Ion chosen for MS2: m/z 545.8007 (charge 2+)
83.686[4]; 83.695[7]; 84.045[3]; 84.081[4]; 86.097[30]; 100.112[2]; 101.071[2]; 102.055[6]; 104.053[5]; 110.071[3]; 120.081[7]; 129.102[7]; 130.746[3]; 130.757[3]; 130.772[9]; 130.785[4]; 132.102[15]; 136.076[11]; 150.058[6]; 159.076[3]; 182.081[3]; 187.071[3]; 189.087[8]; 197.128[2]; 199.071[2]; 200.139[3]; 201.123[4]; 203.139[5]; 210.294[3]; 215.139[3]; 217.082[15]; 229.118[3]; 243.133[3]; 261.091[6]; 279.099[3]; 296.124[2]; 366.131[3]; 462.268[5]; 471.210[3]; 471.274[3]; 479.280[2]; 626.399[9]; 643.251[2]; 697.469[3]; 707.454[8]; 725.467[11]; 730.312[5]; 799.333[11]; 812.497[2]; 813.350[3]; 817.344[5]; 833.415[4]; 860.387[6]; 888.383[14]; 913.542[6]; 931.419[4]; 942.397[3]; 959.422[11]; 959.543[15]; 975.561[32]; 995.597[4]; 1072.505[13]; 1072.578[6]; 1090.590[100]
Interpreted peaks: 84.045 (imm E-H2O) | 84.081 (imm K-NH3) | 86.097 (imm L/I) | 102.055 (imm E) | 104.053 (imm M) | 150.058 (y1) | 201.123 (a2) | 229.118 (b2) | 261.091 (y2-H2O) | 279.099 (y2) | 366.131 (y3) | 462.268 (b8-H2O^2) | 471.274 (b8^2) | 479.280 (y8-H2O^2) | 626.399 (b5) | 697.469 (a6) | 707.454 (b6-H2O) | 725.467 (b6) | 812.497 (b7) | 975.561 (y8) | 1090.590 (prec)
Ranked matches: {"DLRLKVSEM": "99%"}
Mods: none
Elemental formula: C46H83N13O15S
Theoretical neutral mass: 1089.5852 Da
Mass error: +1.5 ppm
Bond coverage: 6 of 8
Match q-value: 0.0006
From protein: Liprin-beta-1 (PPFIBP1, Q86W92)
Species: Homo sapiens
Residues whose order the peaks leave open: R3-K5

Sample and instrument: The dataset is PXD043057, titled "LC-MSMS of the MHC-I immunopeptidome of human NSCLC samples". The sample material stems from Homo sapiens. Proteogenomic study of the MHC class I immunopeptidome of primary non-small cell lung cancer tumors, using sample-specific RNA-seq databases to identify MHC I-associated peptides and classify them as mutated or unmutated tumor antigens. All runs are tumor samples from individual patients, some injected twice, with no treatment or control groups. Experimental condition: material: lung tumor tissue; clinical group: non-small cell lung carcinoma; extract: MHC class I immunoprecipitation (W6/32), eluted peptides. Enzyme field: none; sample not digested. Spectra from orbitrap.